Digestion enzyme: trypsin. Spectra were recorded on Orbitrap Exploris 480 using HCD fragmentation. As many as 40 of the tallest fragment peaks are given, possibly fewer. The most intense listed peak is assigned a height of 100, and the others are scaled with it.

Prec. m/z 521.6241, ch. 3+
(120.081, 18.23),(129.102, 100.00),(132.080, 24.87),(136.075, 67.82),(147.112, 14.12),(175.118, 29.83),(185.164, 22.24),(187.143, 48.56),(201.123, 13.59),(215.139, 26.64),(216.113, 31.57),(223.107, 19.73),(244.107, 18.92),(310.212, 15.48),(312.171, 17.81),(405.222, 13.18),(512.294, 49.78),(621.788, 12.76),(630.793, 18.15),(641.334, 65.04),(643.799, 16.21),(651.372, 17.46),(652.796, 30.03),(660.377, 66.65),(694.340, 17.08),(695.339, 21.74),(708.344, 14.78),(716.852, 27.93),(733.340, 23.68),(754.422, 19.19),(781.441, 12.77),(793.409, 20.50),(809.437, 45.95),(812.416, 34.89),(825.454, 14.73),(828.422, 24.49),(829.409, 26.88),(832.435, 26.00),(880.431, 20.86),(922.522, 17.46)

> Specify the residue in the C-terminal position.
R, that is, arginine.

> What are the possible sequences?
GWQRPLALESLHR
P(correct): 99%

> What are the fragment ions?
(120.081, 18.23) ?,(129.102, 100.00) ?,(132.080, 24.87) ?,(136.075, 67.82) ?,(147.112, 14.12) ?,(175.118, 29.83) y1,(185.164, 22.24) ?,(187.143, 48.56) ?,(201.123, 13.59) ?,(215.139, 26.64) ?,(216.113, 31.57) a2,(223.107, 19.73) ?,(244.107, 18.92) b2,(310.212, 15.48) ?,(312.171, 17.81) ?,(405.222, 13.18) b7++,(512.294, 49.78) y4,(621.788, 12.76) ?,(630.793, 18.15) ?,(641.334, 65.04) y5,(643.799, 16.21) ?,(651.372, 17.46) y11-H2O++,(652.796, 30.03) ?,(660.377, 66.65) y11++,(694.340, 17.08) ?,(695.339, 21.74) ?,(708.344, 14.78) ?,(716.852, 27.93) ?,(733.340, 23.68) ?,(754.422, 19.19) y6,(781.441, 12.77) a7,(793.409, 20.50) ?,(809.437, 45.95) b7,(812.416, 34.89) ?,(825.454, 14.73) y7,(828.422, 24.49) ?,(829.409, 26.88) ?,(832.435, 26.00) ?,(880.431, 20.86) ?,(922.522, 17.46) b8

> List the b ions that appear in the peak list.
b2, b7 and b8.

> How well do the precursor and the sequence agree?
The error is +1.7 ppm, given a calculated m/z of 521.6232.

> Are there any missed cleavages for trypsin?
No.